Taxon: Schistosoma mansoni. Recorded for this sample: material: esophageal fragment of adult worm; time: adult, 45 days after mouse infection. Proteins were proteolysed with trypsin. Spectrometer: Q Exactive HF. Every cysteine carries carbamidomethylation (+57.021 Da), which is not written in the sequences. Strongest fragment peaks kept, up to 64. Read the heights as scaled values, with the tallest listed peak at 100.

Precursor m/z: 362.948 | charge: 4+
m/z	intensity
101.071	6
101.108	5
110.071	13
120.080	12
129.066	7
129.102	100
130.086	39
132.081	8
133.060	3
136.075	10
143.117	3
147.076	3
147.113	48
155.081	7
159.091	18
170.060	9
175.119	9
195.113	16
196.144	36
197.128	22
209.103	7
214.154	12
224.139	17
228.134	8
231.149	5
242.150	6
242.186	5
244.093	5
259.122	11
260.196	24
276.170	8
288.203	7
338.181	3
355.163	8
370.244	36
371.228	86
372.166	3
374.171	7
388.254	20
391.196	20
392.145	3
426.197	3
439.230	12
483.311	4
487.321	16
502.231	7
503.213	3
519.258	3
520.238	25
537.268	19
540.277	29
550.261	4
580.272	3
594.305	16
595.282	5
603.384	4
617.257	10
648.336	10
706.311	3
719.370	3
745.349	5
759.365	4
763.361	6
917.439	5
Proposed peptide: KFDEKDQAVQLK
Confidence in the match: very high
Mods: none; Formula: C64H105N17O21; Cleavages seen: 9 of 11
Fragment matches: [(147.113, "y1+"), (260.196, "y2+"), (388.254, "y3+"), (487.321, "y4+"), (276.170, "b2+"), (391.196, "b3+"), (520.238, "b4+"), (648.336, "b5+"), (763.361, "b6+"), (129.102, "y1-H2O+"), (130.086, "y1-NH3+"), (242.186, "y2-H2O+"), (370.244, "y3-H2O+"), (371.228, "y3-NH3+"), (374.171, "b3-NH3+"), (502.231, "b4-H2O+"), (503.213, "b4-NH3+"), (745.349, "b6-H2O+"), (101.108, "a1+"), (392.145, "int FDE"), (101.071, "imm. Q"), (120.080, "imm. F")]